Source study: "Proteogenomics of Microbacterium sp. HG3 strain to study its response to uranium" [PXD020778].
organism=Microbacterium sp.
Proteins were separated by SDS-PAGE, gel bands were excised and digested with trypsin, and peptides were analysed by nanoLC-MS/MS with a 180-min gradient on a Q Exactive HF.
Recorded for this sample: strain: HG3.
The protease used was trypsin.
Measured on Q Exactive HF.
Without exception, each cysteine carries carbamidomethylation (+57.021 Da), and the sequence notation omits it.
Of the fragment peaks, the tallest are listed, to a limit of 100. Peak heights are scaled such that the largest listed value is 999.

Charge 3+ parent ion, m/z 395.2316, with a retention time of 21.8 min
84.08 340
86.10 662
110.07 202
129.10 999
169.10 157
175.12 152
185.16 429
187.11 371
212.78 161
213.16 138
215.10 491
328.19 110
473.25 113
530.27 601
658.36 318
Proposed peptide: VDVLVKGPGSGR - 90%
Calculated mass: 1182.6721 Da
Explained intensity: 71%
Backbone bonds with an ion: 5 of 11
Annotated peaks:
- Imm-K-NH3, 84.08
- Imm-L/I, 86.10
- y(1)+, 175.12
- internal-VL-CO, 185.16
- a(2)+, 187.11
- internal-VL, 213.16
- b(2)+, 215.10
- internal-DVL, 328.19
- y(5)+, 473.25
- y(6)+, 530.27
- y(7)+, 658.36